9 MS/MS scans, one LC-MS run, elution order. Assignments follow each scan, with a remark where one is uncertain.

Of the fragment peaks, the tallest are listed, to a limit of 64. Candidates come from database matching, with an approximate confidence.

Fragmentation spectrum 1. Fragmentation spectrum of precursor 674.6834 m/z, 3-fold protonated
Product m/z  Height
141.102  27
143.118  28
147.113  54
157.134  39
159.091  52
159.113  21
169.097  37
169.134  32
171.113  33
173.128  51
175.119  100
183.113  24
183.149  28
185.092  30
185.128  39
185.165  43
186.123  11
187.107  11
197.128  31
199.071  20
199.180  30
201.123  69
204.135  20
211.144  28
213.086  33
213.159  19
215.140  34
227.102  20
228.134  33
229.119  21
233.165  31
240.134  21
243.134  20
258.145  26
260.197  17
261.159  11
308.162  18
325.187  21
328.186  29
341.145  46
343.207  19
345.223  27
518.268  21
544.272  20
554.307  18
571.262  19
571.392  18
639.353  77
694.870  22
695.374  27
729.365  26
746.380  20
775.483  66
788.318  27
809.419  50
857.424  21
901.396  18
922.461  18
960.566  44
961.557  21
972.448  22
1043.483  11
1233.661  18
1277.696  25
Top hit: LLGEEGVALPAN[+0.9840]GAGGPGGASAR, 0.85
Ion assignments:
mz,ion
175.119,y(1)
199.180,a(2)
308.162,y(7)++
518.268,y(6)
729.365,y(9)
857.424,y(11)
972.448,y(12)
1043.483,y(13)

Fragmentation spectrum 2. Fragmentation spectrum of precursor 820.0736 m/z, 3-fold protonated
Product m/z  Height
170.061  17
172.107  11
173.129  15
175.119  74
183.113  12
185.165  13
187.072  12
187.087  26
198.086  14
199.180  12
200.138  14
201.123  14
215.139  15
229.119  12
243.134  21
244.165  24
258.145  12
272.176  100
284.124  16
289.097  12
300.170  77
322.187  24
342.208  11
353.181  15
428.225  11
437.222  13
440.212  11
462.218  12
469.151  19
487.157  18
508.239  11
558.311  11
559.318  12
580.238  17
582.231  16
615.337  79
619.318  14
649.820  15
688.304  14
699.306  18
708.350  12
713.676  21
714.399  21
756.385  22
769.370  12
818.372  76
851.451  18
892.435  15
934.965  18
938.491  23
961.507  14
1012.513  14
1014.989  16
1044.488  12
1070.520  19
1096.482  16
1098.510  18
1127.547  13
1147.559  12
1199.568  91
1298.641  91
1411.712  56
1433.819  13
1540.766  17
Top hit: IWQC[+57.0215]GGTLEIVTC[+57.0215]SHVGHVFR with an M+2 precursor, 0.99
Ion assignments:
mz,ion
173.129,int(VT-CO)
175.119,y(1)
183.113,int(VT-H2O)
201.123,int(VT)
215.139,int(TL)
243.134,int(LE)
272.176,a(2)
289.097,int(QC[+57.0215])
300.170,b(2)
322.187,y(2)
428.225,b(3)
558.311,y(4)
559.318,y(4) isotope
615.337,y(5)
649.820,y(11)++
714.399,y(6)
851.451,y(7)
934.965,y(17)++
938.491,y(8)
1014.989,y(18)++
1070.520,y(19)-NH3++
1098.510,y(9)
1199.568,y(10)
1298.641,y(11)
1411.712,y(12)
1540.766,y(13)

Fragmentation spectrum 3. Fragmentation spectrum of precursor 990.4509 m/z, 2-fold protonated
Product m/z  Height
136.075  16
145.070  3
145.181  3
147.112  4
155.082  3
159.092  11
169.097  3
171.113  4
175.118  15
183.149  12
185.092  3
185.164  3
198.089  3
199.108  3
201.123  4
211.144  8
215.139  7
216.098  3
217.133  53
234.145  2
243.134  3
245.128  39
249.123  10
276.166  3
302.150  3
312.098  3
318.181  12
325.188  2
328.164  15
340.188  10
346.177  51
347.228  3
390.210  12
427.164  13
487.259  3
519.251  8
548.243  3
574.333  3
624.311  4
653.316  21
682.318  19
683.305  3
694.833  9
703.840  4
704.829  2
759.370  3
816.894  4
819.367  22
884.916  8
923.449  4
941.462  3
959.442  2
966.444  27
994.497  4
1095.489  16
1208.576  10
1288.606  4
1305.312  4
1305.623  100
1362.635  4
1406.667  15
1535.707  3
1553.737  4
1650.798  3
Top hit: C[+39.9949]SVPFTPIEFHYENTR, 0.70
Ion assignments:
mz,ion
136.075,Imm-Y
171.113,int(TP-CO)
175.118,y(1)
183.149,int(PI-CO)
198.089,int(NT-H2O)
199.108,int(TP)
211.144,int(PI)
215.139,int(IE-CO)
216.098,int(NT)
217.133,int(PF-CO)
243.134,int(IE)
245.128,int(PF)
249.123,int(FT)
276.166,y(2)
312.098,b(3)-H2O
328.164,int(PFT-H2O)
340.188,int(PIE)
346.177,int(PFT)
390.210,y(3)
427.164,b(4)
487.259,int(PIEF)
519.251,y(4)
548.243,y(8)++
624.311,int(PIEFH)
653.316,y(10)++
682.318,y(5)
694.833,y(11)-H2O++
703.840,y(11)++
816.894,y(13)-H2O++
819.367,y(6)
966.444,y(7)
1095.489,y(8)
1208.576,y(9)
1288.606,y(10)-NH3
1305.623,y(10)
1406.667,y(11)
1535.707,y(12)-H2O
1553.737,y(12)
1650.798,y(13)

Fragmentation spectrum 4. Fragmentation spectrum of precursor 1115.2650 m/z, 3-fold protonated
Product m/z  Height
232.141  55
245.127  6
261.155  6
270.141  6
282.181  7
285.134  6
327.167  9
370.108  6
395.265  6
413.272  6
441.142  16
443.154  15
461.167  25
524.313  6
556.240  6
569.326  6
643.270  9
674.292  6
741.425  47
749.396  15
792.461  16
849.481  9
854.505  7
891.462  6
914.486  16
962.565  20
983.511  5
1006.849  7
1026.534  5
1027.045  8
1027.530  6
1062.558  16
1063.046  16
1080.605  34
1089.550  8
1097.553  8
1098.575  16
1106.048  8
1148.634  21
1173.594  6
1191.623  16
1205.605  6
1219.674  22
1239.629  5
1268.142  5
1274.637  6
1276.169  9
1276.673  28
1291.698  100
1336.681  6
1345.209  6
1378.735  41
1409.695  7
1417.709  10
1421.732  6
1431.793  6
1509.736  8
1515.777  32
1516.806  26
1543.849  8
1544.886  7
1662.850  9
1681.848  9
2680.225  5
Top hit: VLLSLEHGLWAPNLHFHSPNPEIPALLDGR with an M+1 precursor, 0.50; else VLLSLEHGLWAPN[+0.9840]LHFHSPNPEIPALLDGR, 0.35
The extra dalton could be deamidation or an isotope peak.
Ion assignments, assuming the first:
mz,ion
232.141,y(2)
282.181,int(IPA)
285.134,int(HF)
395.265,b(4)-H2O
413.272,b(4)
741.425,y(7)
749.396,y(14)-H2O++
792.461,b(7)
849.481,b(8)
854.505,y(8)
891.462,y(16)-H2O++
914.486,b(16)++
962.565,b(9)
1026.534,b(18)++
1027.045,b(18)++ isotope
1062.558,y(19)++
1080.605,y(10)
1089.550,y(20)-NH3++
1148.634,b(10)
1219.674,b(11)
1276.169,y(23)++
1276.673,y(23)++ isotope
1291.698,y(12)
1378.735,y(13)
1515.777,y(14)
1543.849,b(14)
1662.850,y(15)

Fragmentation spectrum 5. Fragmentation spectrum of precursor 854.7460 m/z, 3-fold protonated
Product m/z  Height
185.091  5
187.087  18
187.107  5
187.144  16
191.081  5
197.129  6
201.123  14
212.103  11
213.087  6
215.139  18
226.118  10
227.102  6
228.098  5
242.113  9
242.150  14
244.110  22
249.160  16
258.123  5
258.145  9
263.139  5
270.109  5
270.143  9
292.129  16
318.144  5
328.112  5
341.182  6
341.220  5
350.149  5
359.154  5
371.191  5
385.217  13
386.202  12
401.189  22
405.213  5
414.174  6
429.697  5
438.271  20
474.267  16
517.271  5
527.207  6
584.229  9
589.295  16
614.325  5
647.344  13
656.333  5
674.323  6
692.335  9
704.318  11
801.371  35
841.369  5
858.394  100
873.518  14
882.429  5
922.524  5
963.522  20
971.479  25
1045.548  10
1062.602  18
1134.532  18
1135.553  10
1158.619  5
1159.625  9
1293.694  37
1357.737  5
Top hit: GWTSFIYTISGDVYIGPDDAQQK with an M+1 precursor, 0.90
Ion assignments:
mz,ion
185.091,int(PD-CO)
187.144,int(TI-CO)
197.129,int(TI-H2O)
201.123,int(IS)
213.087,int(PD)
215.139,int(TI)
244.110,b(2)
258.145,y(2)-NH3
263.139,int(VY)
270.109,int(GPD)
328.112,int(PDD)
359.154,int(SGDV)
385.217,y(3)-H2O
386.202,y(3)-NH3
401.189,y(7)++
414.174,b(4)-H2O
429.697,y(8)++
474.267,y(4)
527.207,int(PDDAQ)
589.295,y(5)
674.323,b(6)-H2O
692.335,b(6)
704.318,y(6)
801.371,y(7)
841.369,y(8)-NH3
858.394,y(8)
971.479,y(9)
1134.532,y(10)

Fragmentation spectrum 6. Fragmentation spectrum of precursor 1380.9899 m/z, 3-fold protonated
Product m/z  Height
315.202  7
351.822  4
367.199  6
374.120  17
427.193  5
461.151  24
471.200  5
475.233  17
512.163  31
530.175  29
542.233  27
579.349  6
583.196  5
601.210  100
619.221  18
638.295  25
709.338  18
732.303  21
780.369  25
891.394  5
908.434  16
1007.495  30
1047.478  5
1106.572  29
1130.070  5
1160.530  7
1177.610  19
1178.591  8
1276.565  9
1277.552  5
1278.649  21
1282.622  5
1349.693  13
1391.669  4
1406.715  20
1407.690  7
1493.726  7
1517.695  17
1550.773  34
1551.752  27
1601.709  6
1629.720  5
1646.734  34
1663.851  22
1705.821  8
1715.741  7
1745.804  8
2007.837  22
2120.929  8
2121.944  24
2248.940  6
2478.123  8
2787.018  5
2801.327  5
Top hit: unidentified

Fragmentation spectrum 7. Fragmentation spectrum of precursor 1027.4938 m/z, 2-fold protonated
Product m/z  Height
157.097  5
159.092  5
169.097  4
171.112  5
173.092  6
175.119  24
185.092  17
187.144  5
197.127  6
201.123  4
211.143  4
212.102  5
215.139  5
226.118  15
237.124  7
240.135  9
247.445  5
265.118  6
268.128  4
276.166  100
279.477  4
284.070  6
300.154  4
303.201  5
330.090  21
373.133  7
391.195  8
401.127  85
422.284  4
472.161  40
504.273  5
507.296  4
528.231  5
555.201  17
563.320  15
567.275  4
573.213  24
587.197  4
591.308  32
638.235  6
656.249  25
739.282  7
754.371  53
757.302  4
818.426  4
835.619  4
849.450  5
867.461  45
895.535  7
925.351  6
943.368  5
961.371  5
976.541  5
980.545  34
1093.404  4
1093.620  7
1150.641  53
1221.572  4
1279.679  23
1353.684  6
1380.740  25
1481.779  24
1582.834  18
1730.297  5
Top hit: C[+39.9949]WAATTTEGLLIYSLDTR, 0.75
Ion assignments:
mz,ion
159.092,Imm-W
171.112,int(GL)
173.092,int(AT)
175.119,y(1)
201.123,int(SL)
276.166,y(2)
300.154,int(EGL)
330.090,b(2)
373.133,a(3)
391.195,y(3)
401.127,b(3)
472.161,b(4)
504.273,y(4)
555.201,b(5)-H2O
573.213,b(5)
591.308,y(5)
656.249,b(6)-H2O
754.371,y(6)
757.302,b(7)-H2O
818.426,y(15)-H2O++
849.450,y(7)-H2O
867.461,y(7)
943.368,b(9)-H2O
961.371,b(9)
980.545,y(8)
1093.620,y(9)
1150.641,y(10)
1279.679,y(11)
1380.740,y(12)
1481.779,y(13)
1582.834,y(14)

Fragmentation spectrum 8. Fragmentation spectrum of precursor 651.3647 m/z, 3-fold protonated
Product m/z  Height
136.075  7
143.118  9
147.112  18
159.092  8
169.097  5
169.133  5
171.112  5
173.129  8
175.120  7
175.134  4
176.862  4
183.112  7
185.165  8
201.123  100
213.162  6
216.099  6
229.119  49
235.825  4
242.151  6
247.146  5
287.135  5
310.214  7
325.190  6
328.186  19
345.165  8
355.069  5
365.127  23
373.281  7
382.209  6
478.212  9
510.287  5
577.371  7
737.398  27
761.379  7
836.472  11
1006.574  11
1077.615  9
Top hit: DIVFSQALAGLVC[+57.0215]GFIIK with an M+1 precursor, 0.99
Ion assignments:
mz,ion
143.118,int(GL-CO)
147.112,y(1)
171.112,int(GL)
185.165,int(IV-CO)
201.123,a(2)
213.162,int(IV)
216.099,int(SQ)
229.119,b(2)
242.151,int(LAG)
247.146,int(VF)
287.135,int(SQA)
328.186,b(3)
365.127,int(C[+57.0215]GF)
373.281,y(3)
478.212,int(C[+57.0215]GFI)
577.371,y(5)
737.398,y(6)
761.379,b(7)
836.472,y(7)
1006.574,y(9)
1077.615,y(10)

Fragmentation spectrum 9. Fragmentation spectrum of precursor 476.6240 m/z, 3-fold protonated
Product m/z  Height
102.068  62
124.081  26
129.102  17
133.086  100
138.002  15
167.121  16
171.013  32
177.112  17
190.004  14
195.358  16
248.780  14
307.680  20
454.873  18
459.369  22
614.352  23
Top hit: KAPFQNKQLKPK with an M+1 precursor, 0.60
Ion assignments:
mz,ion
129.102,y(1)-H2O
614.352,y(10)++

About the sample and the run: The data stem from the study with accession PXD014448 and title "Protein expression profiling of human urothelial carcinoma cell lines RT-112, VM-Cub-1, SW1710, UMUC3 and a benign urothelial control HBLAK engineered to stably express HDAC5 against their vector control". The origin of the sample is Homo sapiens. Recorded for this sample: strain: RT-112; material: cultured cells; genotype: empty vector control; health: urothelial carcinoma; medium: DMEM GlutaMAX with 10% fetal calf serum. Protein digestion was performed with trypsin. Instrument: Q Exactive; fragmentation: HCD.